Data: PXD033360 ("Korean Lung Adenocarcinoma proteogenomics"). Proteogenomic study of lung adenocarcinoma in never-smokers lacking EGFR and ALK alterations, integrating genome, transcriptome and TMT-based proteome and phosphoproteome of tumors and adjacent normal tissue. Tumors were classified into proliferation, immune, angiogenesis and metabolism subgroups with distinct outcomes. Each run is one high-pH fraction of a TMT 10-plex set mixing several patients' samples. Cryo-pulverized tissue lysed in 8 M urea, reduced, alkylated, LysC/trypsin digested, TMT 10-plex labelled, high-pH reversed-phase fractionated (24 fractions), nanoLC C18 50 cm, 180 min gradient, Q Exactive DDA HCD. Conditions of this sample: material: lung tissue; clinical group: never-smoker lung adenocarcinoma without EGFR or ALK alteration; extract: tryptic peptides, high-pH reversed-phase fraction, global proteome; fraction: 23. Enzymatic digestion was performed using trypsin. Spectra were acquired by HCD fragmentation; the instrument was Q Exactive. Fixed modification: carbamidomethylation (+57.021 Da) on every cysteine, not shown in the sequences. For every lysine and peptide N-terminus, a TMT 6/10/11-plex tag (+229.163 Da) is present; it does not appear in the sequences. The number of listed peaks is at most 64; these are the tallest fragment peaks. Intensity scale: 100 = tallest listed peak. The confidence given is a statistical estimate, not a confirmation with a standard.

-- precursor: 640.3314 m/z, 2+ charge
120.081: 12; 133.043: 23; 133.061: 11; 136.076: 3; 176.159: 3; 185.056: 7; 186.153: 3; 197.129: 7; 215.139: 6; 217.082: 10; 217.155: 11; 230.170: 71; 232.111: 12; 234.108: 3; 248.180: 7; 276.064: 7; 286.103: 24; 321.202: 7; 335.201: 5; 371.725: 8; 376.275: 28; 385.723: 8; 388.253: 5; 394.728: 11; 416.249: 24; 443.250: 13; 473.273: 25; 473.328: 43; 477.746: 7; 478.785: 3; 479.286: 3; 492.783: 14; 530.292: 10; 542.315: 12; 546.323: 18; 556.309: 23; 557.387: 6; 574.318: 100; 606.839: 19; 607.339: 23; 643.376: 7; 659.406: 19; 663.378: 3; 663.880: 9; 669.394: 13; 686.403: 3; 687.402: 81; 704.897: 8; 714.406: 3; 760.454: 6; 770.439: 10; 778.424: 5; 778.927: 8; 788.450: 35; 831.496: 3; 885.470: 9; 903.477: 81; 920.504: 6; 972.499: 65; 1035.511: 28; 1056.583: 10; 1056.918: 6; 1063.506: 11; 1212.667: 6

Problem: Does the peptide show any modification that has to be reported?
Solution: No, there is none to report.

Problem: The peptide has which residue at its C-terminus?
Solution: Valine, written V.

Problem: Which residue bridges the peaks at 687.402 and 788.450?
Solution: Observed 101.048, residue mass 101.048, matched to threonine (T).

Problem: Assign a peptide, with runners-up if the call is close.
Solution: WGTLTDCVV - 99%

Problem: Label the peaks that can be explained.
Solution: 217.155 -> y2, 416.249 -> b1, 473.273 -> b2, 574.318 -> b3, 687.402 -> b4, 788.450 -> b5, 903.477 -> b6, 1063.506 -> b7, 556.309 -> b3-H2O, 669.394 -> b4-H2O, 770.439 -> b5-H2O, 885.470 -> b6-H2O, 388.253 -> a1, 546.323 -> a3, 659.406 -> a4, 760.454 -> a5, 1035.511 -> a7, 197.129 -> TL-H2O internal, 215.139 -> TL internal, 217.082 -> TD internal, 276.064 -> DC internal, 133.043 -> imm. C(cam), 230.170 -> tag ion

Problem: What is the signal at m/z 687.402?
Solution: That's b4 at m/z 687.402, in other words the first 4 residues (WGTL), charge 1+.